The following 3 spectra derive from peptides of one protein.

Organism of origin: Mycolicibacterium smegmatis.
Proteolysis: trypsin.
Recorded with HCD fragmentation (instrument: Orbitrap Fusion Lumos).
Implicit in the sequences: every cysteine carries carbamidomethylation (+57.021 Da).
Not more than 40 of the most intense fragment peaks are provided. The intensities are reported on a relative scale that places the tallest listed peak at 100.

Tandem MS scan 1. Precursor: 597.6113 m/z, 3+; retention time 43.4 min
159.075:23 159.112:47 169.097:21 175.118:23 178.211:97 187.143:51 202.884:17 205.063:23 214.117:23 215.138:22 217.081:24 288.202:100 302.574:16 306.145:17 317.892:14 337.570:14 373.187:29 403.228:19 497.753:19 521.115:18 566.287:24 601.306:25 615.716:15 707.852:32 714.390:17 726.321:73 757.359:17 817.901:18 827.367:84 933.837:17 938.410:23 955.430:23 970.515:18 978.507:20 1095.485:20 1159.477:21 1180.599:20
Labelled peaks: {"175.118": "y1+", "288.202": "y2+", "403.228": "y3+", "566.287": "y4+", "726.321": "y5+", "827.367": "y6+", "955.430": "y7+", "1159.477": "y9+", "214.117": "b2+", "1095.485": "y9-CH4SO+", "306.145": "GFT internal"}
Ranked matches:
1) VNGFTIGM[Oxidation]QTCYDLR (confidence 0.99)

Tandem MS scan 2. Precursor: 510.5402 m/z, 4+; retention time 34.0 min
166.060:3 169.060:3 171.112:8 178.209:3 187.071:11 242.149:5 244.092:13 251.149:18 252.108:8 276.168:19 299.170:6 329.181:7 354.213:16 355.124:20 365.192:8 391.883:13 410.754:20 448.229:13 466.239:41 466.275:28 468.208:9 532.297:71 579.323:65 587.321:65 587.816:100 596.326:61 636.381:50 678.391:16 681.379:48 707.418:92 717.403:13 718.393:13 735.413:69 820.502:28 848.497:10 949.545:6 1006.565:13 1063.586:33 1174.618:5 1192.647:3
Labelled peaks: {"466.275": "y3+", "636.381": "y5+", "707.418": "y6+", "354.213": "y6++", "820.502": "y7+", "410.754": "y7++", "949.545": "y8+", "1006.565": "y9+", "1063.586": "y10+", "532.297": "y10++", "596.326": "y11++", "681.379": "y13++", "251.149": "b2+", "365.192": "b3+", "466.239": "b4+", "579.323": "b5+", "678.391": "b6+", "735.413": "b7+", "848.497": "b8+", "1174.618": "y11-NH3+", "587.321": "y11-H2O++", "587.816": "y11-NH3++", "448.229": "b4-H2O+", "717.403": "b7-H2O+", "718.393": "b7-NH3+", "169.060": "GE-H2O internal", "171.112": "GI internal", "187.071": "GE internal", "242.149": "IQ internal", "244.092": "GGE internal", "252.108": "HN internal", "299.170": "GIQ internal", "329.181": "NTL internal"}
Ranked matches:
1) IHNTLVGIQGGEIAAVYRK (confidence 0.99)

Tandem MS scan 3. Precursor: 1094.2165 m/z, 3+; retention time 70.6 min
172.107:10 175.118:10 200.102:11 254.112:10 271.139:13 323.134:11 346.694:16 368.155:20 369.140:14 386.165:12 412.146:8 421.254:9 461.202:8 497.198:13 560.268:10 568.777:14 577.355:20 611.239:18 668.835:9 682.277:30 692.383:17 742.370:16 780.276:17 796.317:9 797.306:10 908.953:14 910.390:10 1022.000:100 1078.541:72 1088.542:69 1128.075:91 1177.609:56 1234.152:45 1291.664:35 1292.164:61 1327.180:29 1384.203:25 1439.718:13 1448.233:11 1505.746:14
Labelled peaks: {"175.118": "y1+", "421.254": "y3+", "577.355": "y4+", "692.383": "y5+", "346.694": "y5++", "568.777": "y9++", "668.835": "y11++", "742.370": "y12++", "908.953": "y15++", "1022.000": "y17++", "1078.541": "y18++", "1128.075": "y19++", "1177.609": "y20++", "1234.152": "y21++", "1291.664": "y22++", "1327.180": "y23++", "1384.203": "y24++", "1448.233": "y25++", "1505.746": "y26++", "200.102": "b2+", "271.139": "b3+", "386.165": "b4+", "560.268": "y9-NH3++", "1439.718": "y25-NH3++", "254.112": "b3-NH3+", "368.155": "b4-H2O+", "369.140": "b4-NH3+", "497.198": "b5-NH3+", "611.239": "b6-NH3+", "682.277": "b7-NH3+", "796.317": "b8-H2O+", "797.306": "b8-NH3+", "910.390": "b9-NH3+", "172.107": "a2+", "1088.542": "precursor-NH3+++", "461.202": "PEYA internal", "1292.164": "y22++ M+1"}
Ranked matches:
1) QAADQNADLVVLPEYAVFTVPTMDDRFVR (confidence 0.99)

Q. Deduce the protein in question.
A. Nitrilase/cyanide hydratase and apolipoprotein N-acyltransferase (MSMEG_3347, A0QXL6).

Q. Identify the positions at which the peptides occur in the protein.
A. QAADQNADLVVLPEYAVFTVPTMDDRFVR (29-57), IHNTLVGIQGGEIAAVYRK (94-112), VNGFTIGMQTCYDLR (140-154).

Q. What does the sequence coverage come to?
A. In residues: 63 of 265, or 24%.